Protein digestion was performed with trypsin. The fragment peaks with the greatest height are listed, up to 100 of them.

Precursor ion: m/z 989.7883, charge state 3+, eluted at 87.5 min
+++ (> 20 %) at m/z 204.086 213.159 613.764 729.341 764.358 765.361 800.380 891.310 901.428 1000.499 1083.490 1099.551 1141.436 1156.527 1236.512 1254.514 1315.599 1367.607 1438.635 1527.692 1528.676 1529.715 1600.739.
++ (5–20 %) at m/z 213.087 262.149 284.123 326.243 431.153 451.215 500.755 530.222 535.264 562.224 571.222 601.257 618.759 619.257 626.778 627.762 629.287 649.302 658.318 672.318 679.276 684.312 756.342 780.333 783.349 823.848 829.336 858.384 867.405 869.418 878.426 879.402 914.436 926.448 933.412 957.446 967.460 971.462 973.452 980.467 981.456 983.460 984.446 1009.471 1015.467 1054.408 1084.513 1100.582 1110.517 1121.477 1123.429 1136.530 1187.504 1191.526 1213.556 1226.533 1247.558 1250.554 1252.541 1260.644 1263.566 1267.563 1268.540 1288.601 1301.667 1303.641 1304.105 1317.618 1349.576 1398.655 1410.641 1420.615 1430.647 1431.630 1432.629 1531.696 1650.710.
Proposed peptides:
1. SGSFYHTC(cam)GGSLIAPDW(diox)VVTAGHC(cam)ISR (confidence 90%)
Precursor error: -0.3 ppm
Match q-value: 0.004
From protein: Chymotrypsin-like elastase family member 3A (CELA3A, P09093)
Location: 51-77
Species: Homo sapiens
Neutral mass: 2966.343 Da
Fragment assignments:
m/z 901.428: y8
m/z 1438.635: b14
m/z 1529.715: y13
m/z 1000.499: y9
m/z 765.361: y13 2+
m/z 1367.607: b13
m/z 729.341: y6
m/z 1254.514: b12
m/z 800.380: y7
m/z 1141.436: b11
m/z 1236.512: b12-H2O
m/z 1600.739: y14
m/z 1099.551: y10
m/z 1123.429: b11-H2O
m/z 984.446: b18 2+
m/z 431.153: int. PDW(diox)
m/z 1054.408: b10
m/z 672.318: y5
m/z 618.759: b12-H2O 2+
m/z 1213.556: y22 2+
m/z 500.755: y9 2+
m/z 983.460: y9-NH3
m/z 1349.576: b13-H2O
m/z 562.224: b11-H2O 2+
m/z 571.222: b11 2+
m/z 535.264: y4
m/z 1420.615: b14-H2O
m/z 284.123: int. APD
m/z 1431.630: y26-H2O 2+
m/z 1317.618: y11
m/z 262.149: y2
m/z 780.333: b7
m/z 530.222: int. PDW(diox)V
m/z 627.762: b12 2+
m/z 679.276: b6
m/z 1410.641: a14
m/z 451.215: y8 2+
m/z 684.312: b13 2+
m/z 213.087: int. PD
m/z 1650.710: b16
m/z 629.287: int. PDW(diox)VV
m/z 1136.530: y21-NH3 2+
m/z 756.342: y13-H2O 2+
m/z 783.349: y7-NH3